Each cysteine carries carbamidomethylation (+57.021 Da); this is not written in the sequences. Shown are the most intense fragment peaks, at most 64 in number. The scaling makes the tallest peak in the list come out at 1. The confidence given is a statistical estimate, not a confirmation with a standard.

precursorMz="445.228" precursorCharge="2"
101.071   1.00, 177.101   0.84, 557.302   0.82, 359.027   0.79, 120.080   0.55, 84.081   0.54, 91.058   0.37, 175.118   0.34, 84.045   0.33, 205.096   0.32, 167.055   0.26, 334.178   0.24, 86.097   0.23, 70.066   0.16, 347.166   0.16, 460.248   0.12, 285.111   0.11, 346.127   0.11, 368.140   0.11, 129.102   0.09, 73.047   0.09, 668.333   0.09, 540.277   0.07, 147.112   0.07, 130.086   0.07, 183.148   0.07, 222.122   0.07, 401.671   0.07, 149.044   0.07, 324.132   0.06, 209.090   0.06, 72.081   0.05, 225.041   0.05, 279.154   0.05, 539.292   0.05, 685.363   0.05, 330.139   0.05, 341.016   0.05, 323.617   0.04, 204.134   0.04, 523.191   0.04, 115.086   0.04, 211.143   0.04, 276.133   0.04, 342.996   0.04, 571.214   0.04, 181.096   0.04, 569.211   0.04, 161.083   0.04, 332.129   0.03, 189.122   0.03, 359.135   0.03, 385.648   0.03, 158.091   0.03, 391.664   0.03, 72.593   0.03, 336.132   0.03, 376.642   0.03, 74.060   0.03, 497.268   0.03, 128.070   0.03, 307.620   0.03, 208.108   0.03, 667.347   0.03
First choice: GFQPLGDR (secure)
Modified residues: none
Explained intensity: 60%
Backbone bonds with an ion: 5 of 7
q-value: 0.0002
Protein: Co-chaperonin GroES (groS, A0A0K2GAU8)
Organism: Nitrospira moscoviensis
Observed mass: 888.441 Da
Peak assignments:
ion	m/z
imm(P)	70.07
imm(Q-NH3)	84.05
imm(L/I)	86.10
imm(Q)	101.07
imm(F)	120.08
y1-NH3	158.09
y1	175.12
a2	177.10
internal-PL-CO	183.15
b2	205.10
internal-PL	211.14
internal-FQ	276.13
y5²⁺	279.15
y3-NH3	330.14
y6-H2O²⁺	334.18
y3	347.17
y4	460.25
y5-H2O	539.29
y5-NH3	540.28
y5	557.30
y6-H2O	667.35
y6-NH3	668.33
y6	685.36

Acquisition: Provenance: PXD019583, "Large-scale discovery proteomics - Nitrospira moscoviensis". In terms of species, the sample is from Nitrospira moscoviensis. Experimental condition: run type: fraction series; strain: M-1; genome: NZ_CP011801.1; material: cells; medium: NOB mineral salts medium with nitrite; setting: membrane bioreactor, steady state; extract: soluble protein fraction, high pH reversed-phase fractionated; fraction: high pH fraction 5. Enzymatic digestion was performed using trypsin. Note that the instrument was Q Exactive.